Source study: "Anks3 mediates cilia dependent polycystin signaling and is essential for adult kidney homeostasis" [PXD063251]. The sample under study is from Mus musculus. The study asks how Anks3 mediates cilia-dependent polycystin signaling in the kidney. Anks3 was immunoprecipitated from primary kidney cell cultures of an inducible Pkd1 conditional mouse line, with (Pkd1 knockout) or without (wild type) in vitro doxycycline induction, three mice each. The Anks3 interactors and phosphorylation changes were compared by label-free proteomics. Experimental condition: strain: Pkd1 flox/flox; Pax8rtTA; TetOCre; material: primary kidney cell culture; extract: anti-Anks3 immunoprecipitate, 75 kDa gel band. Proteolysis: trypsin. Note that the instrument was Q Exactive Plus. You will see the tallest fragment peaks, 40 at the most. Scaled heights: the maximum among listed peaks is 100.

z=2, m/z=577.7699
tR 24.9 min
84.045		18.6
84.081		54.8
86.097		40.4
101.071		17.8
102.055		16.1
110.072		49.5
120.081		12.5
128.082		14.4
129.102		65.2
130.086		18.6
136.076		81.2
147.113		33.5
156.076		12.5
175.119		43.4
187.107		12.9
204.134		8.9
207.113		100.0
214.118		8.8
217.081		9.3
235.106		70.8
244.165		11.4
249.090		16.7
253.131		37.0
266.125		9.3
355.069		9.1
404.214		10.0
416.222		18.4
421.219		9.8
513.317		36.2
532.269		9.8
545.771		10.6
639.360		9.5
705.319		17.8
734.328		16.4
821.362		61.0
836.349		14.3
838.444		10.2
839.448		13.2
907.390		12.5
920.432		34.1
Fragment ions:
| m/z | ion |
|---|---|
| 147.113 | y1 +K |
| 404.214 | y3 +QE |
| 532.269 | y4 +Q |
| 734.328 | y6 +SD |
| 821.362 | y7 +S |
| 920.432 | y8 +V |
| 235.106 | b2 +AY |
| 129.102 | y1-H2O |
| 130.086 | y1-NH3 |
| 207.113 | a2 |
| 187.107 | int VS |
| 84.045 | E-H2O immonium |
| 84.081 | K-NH3 immonium |
| 101.071 | Q immonium |
| 102.055 | E immonium |
| 136.076 | Y immonium |
Sequence: AYVSSDQQEK
Estimated probability: 0.99
Close rivals: none
Modifications: none
Calculated monoisotopic mass: 1153.5251 Da
Mass error: +0.1 ppm
Explained intensity: 59%
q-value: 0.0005
Source protein: Intraflagellar transport protein 81 homolog (Ift81, O35594)
Protein positions: 587-596
Protein's organism: Mus musculus
Observed mass: 1153.525 Da